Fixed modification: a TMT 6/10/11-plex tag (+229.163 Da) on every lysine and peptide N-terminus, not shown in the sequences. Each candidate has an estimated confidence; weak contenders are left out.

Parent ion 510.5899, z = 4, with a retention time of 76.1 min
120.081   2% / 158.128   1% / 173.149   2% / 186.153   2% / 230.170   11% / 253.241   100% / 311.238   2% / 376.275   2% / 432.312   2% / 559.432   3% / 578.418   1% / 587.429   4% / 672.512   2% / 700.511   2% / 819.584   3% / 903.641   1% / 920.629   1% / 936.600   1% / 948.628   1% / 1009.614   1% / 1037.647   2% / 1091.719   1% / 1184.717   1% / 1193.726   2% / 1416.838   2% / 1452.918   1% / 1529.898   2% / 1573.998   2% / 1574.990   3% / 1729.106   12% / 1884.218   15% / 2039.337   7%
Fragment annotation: 376.28 = y1 +K, 903.64 = y4 +GLK, 1091.72 = y6 +ST, 1452.92 = y9 +LFT, 587.43 = b1 +K, 700.51 = b2 +L, 948.63 = b4 +FT, 1193.73 = b7 +STG, 559.43 = a1, 672.51 = a2, 819.58 = a3, 920.63 = a4, 2039.34 = precursor, 120.08 = F immonium, 230.17 = cleaved tag
Likeliest peptide: KLFTSTGLKK
How sure: 90%
Other possibilities: none close
Mods: only the fixed ones | Formula: C84[13C]16H171N17[15N]4O22 | Precursor error: -1.0 ppm | Intensity explained: 22% | Bond coverage: 6 of 9 | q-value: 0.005 | From protein: A-kinase anchor protein 12 (AKAP12, Q02952) | Protein's organism: Homo sapiens | Precursor neutral mass: 2038.330 Da | Order not fixed by the main ion series: F3-T4, S5-T6, L8-K9

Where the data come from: Sampled organism(s): Homo sapiens. The study searches for MHC class I-presented tumor-specific antigens in colorectal cancer using a proteogenomic approach with personalized RNA-seq databases. Immunopeptidomes were profiled from colorectal cancer cell lines (four TMT-multiplexed technical replicates per line) and from patient tumors with matched normal adjacent tissue multiplexed in one run per patient. CHAPS lysis, W6/32 anti-HLA class I immunoprecipitation of MHC I peptides, TMT labeling (TMT6plex cell lines, TMT10plex tissues), C18 desalting; nanoLC C18 106-min gradient, Orbitrap Exploris 480 positive mode DDA top20. Experimental condition: material: colon tissue (tumor and matched normal adjacent tissue); clinical group: colorectal cancer patient; extract: MHC class I immunoprecipitation (W6/32); tmt channels: normal adjacent tissue (126) and tumor (127N). The enzyme used for digestion was trypsin. For these measurements the instrument was Orbitrap Exploris 480.